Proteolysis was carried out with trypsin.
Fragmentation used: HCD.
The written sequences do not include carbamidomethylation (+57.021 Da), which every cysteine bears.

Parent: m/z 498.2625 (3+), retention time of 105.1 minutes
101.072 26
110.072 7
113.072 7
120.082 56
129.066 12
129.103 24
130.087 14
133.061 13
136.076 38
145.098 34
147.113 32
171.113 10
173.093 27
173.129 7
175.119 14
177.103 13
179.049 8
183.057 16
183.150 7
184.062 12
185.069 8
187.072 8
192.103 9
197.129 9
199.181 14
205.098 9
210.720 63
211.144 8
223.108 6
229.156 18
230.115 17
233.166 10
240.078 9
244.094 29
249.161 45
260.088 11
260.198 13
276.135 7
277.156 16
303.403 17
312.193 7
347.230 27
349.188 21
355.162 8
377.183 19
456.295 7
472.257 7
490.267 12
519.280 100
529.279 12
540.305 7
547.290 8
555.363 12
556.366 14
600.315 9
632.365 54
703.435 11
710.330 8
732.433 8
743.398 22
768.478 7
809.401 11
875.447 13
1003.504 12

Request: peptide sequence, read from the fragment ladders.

Taking the precursor at m/z 498.2625 with its charge of 3+, we get a neutral mass of 1491.766 Da.

For the y series, read from the C-terminus and start from water plus a proton (19.018):
y1 147.113: +128.095 = K
y2 260.198: +113.085 = L/I
y3 347.230: +87.032 = S
y5 519.280: +172.050 = possibly D + G
y6 632.365: +113.085 = L/I
y8 875.447: +243.082 = possibly D + Q, or E + N, or G + W
y(n) 1003.504: +128.057 = possibly Q, or A + G
Difference between MH+ and the last y ion: 489.27 = an unresolved gap

In the b series, reading runs from the N-terminus and begins at a proton (1.007):
b2 173.093: +172.086 = possibly A + T
b3 230.115: +57.022 = G
b4 377.183: +147.068 = F
b5 490.267: +113.084 = L/I
b6 547.290: +57.023 = G

b 547.290 plus y 875.447 differs from the neutral mass plus two protons by 71.04 = A

So far the sequence reads [172.086 Da]GFLGA[243.082 Da]L[172.050 Da]SLK, with masses in place of the unread parts. L stands for leucine or isoleucine, which have the same mass.

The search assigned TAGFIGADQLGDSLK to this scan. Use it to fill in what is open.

Gap 172.086 -> TA (172.085)
Gap 243.082 -> DQ (243.086)
Gap 172.050 -> GD (172.048)
Total: 1491.757 Da calculated, 1491.766 Da from the precursor.

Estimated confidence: 99%
Peak annotations: 147.113 is y1, 260.198 is y2, 347.230 is y3, 519.280 is y5, 632.365 is y6, 875.447 is y8, 1003.504 is y10, 173.093 is b2, 230.115 is b3, 377.183 is b4, 490.267 is b5, 547.290 is b6, 129.103 is y1-18, 130.087 is y1-17, 743.398 is y7-17, 472.257 is b5-18, 529.279 is b6-18, 600.315 is b7-18, 145.098 is a2, 349.188 is a4, 129.066 is internal AG, 171.113 is internal IG, 177.103 is internal GF-28, 187.072 is internal AD, 205.098 is internal GF, 244.094 is internal DQ, 260.088 is internal GDS, 276.135 is internal AGF, 101.072 is Q immonium, 120.082 is F immonium